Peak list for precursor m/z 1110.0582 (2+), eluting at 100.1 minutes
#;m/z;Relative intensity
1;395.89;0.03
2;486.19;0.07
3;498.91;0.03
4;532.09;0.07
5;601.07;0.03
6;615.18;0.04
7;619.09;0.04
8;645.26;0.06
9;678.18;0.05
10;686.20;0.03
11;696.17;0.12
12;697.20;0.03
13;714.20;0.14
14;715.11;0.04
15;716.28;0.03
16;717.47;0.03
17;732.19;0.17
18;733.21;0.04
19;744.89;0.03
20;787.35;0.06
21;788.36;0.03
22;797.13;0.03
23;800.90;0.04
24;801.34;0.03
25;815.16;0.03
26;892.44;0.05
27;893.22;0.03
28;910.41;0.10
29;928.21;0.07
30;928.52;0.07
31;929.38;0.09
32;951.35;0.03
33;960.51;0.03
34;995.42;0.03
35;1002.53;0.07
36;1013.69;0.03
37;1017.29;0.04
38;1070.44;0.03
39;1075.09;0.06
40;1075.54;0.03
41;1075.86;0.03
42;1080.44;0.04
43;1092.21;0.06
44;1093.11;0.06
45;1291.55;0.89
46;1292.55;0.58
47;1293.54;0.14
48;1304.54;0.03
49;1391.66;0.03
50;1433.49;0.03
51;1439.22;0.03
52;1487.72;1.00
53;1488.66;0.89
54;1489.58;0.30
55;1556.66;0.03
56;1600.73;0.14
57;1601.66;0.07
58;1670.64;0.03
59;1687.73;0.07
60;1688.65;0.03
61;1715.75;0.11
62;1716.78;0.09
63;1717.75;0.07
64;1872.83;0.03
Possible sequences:
  DTTSVDLPVPDYEAALGQSLK: 50%
  DTTSVDLPVPDYEAAIGQSLK: 50%
I/L variants: identical fragment masses.
Interpreted peaks, taking the likeliest candidate:
* 486.19 = b5-H2O
* 532.09 = y5
* 601.07 = b6-H2O
* 619.09 = b6
* 645.26 = y6
* 696.17 = y13²⁺
* 714.20 = b7-H2O
* 715.11 = b7-H2O+i
* 716.28 = y7
* 732.19 = b7
* 733.21 = b7+i
* 787.35 = y8
* 788.36 = y8+i
* 800.90 = y15²⁺
* 910.41 = b9-H2O
* 928.21 = b9
* 951.35 = y18²⁺
* 1291.55 = y12
* 1292.55 = y12+i
* 1487.72 = y14
* 1488.66 = y14+i
* 1556.66 = b15-H2O
* 1600.73 = y15
* 1601.66 = y15+i
* 1670.64 = b16-NH3
* 1687.73 = b16
* 1688.65 = b16+i
* 1715.75 = y16
* 1716.78 = y16+i
* 1872.83 = b18

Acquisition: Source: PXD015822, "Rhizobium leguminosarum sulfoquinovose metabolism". Sample: Rhizobium cf. leguminosarum. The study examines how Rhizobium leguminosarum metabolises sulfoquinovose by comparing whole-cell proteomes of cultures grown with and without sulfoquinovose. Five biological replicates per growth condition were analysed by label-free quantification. Recorded for this sample: material: whole cell lysate; treatment: sulfoquinovose. Digestion was done with trypsin. Setup: LTQ Orbitrap Elite, CID. Fragment m/z values are accurate only to about 0.5.